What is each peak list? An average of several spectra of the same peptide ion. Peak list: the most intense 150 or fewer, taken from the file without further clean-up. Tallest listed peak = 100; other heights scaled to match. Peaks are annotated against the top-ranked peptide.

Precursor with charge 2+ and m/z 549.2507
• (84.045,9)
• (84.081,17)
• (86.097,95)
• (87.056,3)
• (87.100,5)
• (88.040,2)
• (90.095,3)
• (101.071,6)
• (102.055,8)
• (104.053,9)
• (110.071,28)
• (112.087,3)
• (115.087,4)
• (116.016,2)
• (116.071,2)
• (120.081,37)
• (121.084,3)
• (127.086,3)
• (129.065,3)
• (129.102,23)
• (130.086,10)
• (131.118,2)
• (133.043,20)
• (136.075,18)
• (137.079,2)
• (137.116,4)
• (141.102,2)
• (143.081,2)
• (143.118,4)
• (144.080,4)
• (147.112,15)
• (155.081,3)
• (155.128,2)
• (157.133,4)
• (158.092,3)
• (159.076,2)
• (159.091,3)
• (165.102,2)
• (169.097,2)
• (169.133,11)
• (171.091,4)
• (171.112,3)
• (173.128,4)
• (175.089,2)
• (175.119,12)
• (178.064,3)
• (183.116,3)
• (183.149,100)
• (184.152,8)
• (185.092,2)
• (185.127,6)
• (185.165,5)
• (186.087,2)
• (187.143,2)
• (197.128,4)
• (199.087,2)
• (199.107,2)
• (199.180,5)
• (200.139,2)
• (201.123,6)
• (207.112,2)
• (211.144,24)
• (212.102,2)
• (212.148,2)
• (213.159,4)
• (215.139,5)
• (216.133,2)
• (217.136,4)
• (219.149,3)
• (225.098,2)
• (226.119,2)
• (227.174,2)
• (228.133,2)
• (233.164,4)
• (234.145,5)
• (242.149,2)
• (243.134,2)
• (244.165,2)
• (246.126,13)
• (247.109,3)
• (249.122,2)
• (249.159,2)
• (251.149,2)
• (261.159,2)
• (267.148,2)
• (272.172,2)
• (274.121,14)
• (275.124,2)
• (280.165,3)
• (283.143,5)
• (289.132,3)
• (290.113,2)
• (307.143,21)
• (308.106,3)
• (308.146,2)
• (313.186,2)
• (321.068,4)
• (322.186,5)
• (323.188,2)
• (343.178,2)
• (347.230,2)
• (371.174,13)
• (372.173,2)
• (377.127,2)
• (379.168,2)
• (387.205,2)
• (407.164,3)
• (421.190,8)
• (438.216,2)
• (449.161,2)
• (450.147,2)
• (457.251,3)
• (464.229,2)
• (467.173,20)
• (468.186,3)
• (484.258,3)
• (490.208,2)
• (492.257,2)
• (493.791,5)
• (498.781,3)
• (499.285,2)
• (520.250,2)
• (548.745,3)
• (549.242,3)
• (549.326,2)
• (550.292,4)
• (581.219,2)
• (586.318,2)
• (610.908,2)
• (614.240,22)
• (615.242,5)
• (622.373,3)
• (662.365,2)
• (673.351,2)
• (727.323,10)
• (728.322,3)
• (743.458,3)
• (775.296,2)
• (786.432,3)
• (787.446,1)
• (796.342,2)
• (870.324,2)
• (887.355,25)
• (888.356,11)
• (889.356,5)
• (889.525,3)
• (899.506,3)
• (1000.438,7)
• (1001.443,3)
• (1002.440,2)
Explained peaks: 147.11 y1 +K; 307.14 y2 +C(+57.02); 467.17 y3 +C(+57.02); 614.24 y4 +F; 727.32 y5 +I; 887.36 y6 +C(+57.02); 1000.44 y7 +I; 211.14 b2 +PI; 371.17 b3 +C(+57.02); 484.26 b4 +I; 129.10 y1-H2O; 130.09 y1-NH3; 289.13 y2-H2O; 290.11 y2-NH3; 449.16 y3-H2O; 450.15 y3-NH3; 870.32 y6-NH3; 183.15 a2; 343.18 a3; 549.24 parent++; 233.16 int(IF-CO); 246.13 int(IC(+57.02)-CO); 261.16 int(IF); 274.12 int(IC(+57.02)); 308.11 int(FC(+57.02)); 321.07 int(C(+57.02)C(+57.02)); 387.21 int(IC(+57.02)I); 421.19 int(C(+57.02)IF); 581.22 int(C(+57.02)IFC(+57.02)); 84.08 K-NH3 immonium; 86.10 L/I immonium; 120.08 F immonium; 133.04 C(cam) immonium; 87.10 L/I immonium 13C; 121.08 F immonium 13C; 184.15 a2 13C; 212.15 b2 13C; 275.12 int(IC(+57.02)) 13C; 308.15 y2 13C; 372.17 b3 13C; 615.24 y4 13C; 728.32 y5 13C; 888.36 y6 13C; 889.36 y6 13C2; 1001.44 y7 13C; 1002.44 y7 13C2
Candidate: PIC(+57.02)IFC(+57.02)C(+57.02)K (prob. 99%)
Calculated monoisotopic mass: 1096.4868 Da
Bonds covered: 7 of 7
Source protein: Hepcidin (Hamp, Q9EQ21)
Residues: 63-70

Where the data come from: The material is from Mus musculus. Dissociation method: HCD.